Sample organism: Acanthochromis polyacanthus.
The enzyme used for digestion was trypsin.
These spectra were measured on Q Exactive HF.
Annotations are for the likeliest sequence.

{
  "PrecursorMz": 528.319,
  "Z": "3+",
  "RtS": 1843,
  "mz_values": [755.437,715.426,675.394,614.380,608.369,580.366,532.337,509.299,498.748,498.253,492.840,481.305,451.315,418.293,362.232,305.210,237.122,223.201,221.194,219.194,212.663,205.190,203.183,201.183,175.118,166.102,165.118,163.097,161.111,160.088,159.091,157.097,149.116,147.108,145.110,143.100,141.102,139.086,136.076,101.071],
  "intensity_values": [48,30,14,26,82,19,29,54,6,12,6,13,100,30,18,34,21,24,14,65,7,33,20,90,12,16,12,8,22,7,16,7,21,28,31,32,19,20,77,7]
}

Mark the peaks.
y(1) +K(+304.21) (451.315) | y(2) +Y (614.380) | y(3) +T (715.426) | b(1) +(+304.21)-G (362.232) | b(2) +F (509.299) | b(3) +V (608.369) | b(4) +F (755.437) | a(2) (481.305) | imm(Y) (136.076) | cleaved tag (305.210)

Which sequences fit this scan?
(+304.21)-GFVFITYK(+304.21)
Confidence: almost certain, 99%